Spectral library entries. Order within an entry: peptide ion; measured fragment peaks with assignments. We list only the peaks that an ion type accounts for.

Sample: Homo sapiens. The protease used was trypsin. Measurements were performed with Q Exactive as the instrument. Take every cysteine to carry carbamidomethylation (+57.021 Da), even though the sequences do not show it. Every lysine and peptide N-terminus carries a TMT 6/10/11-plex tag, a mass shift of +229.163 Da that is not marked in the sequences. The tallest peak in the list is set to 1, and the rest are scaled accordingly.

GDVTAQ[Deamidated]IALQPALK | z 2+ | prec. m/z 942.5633
> 169.097[0.047] <PA internal>
> 230.170[0.493] <tag ion>
> 287.193[0.065] <b1>
> 297.156[0.044] <QPA internal>
> 302.135[0.044] <TAQ[Deamidated] internal>
> 376.276[0.342] <y1>
> 385.208[0.055] <AQ[Deamidated]IA internal>
> 402.218[0.629] <b2>
> 473.293[0.047] <a3>
> 489.360[0.210] <y2>
> 501.286[0.244] <b3>
> 560.397[0.069] <y3>
> 584.324[0.059] <b4-H2O>
> 602.334[0.197] <b4>
> 645.378[0.092] <a5>
> 655.361[0.079] <b5-H2O>
> 657.450[0.785] <y4>
> 673.372[0.380] <b5>
> 768.481[0.153] <y5-NH3>
> 774.420[0.238] <a6>
> 785.508[0.069] <y5>
> 802.415[1.000] <b6>
> 887.504[0.066] <a7>
> 898.592[0.068] <y6>
> 915.499[0.519] <b7>
> 958.537[0.051] <a8>
> 969.627[0.066] <y7>
> 986.536[0.590] <b8>
> 1099.619[0.209] <b9>
> 1227.678[0.133] <b10>
Chance of being right: 99%

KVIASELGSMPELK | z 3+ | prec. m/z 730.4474
> 104.053[0.120] <imm. M>
> 199.108[0.108] <PE-CO internal>
> 227.102[0.226] <PE internal>
> 230.170[1.000] <tag ion>
> 294.218[0.127] <b1++>
> 358.231[0.072] <y4++>
> 376.275[0.540] <y1>
> 489.359[0.512] <y2>
> 534.845[0.077] <b6-H2O++>
> 587.428[0.283] <b1>
> 618.402[0.283] <y3>
> 658.501[0.280] <a2>
> 686.496[0.468] <b2>
> 715.455[0.712] <y4>
> 771.585[0.294] <a3>
> 799.580[0.472] <b3>
> 870.617[0.452] <b4>
> 929.655[0.107] <a5>
> 957.650[0.383] <b5>
> 990.547[0.083] <y7>
> 1058.697[0.562] <a6>
> 1086.693[0.885] <b6>
> 1199.777[0.269] <b7>
> 1256.798[0.308] <b8>
> 1325.820[0.097] <b9-H2O>
Chance of being right: 99%